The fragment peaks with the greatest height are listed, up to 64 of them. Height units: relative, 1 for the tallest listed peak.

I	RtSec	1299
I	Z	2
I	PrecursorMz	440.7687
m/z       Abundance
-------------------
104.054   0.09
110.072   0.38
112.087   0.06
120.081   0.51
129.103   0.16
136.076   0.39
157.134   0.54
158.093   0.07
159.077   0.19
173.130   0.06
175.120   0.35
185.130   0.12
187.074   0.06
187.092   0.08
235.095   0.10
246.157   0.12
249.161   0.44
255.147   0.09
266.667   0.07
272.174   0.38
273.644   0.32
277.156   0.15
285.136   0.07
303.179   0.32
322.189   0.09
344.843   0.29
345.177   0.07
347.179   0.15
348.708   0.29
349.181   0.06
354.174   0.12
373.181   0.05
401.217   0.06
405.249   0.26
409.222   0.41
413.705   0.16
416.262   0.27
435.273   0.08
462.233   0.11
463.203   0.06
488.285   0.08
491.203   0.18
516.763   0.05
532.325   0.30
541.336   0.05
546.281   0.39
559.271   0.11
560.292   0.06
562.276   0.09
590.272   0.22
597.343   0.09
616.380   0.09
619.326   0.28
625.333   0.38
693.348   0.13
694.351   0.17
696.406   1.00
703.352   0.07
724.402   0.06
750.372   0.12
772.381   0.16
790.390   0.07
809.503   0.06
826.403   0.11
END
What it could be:
* ALVT[Dehydrated]LEPR - 0.85
Molecular formula: C40H69N11O11 | Precursor mass error: +5.7 ppm
Labelled peaks: 175.120 -> y1 | 272.174 -> y2 | 401.217 -> y3 | 597.343 -> y5 | 696.406 -> y6 | 348.708 -> y6 2+ | 809.503 -> y7 | 405.249 -> y7 2+ | 185.130 -> b2 | 158.093 -> y1-NH3 | 255.147 -> y2-NH3 | 157.134 -> a2 | 112.087 -> imm(R-NH3)

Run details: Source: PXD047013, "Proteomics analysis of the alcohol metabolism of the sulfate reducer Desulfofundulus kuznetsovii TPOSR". Sample source (organism): Desulfofundulus sp. TPOSR. Conditions of this sample: strain: TPOSR (DSM 110707); genome: GCF_011393055.1; material: cells; treatment: lactate (20 mM) as electron donor; time: mid-exponential phase. The protease here was trypsin. For these measurements the instrument was Orbitrap Exploris 480 and fragmentation was done by HCD.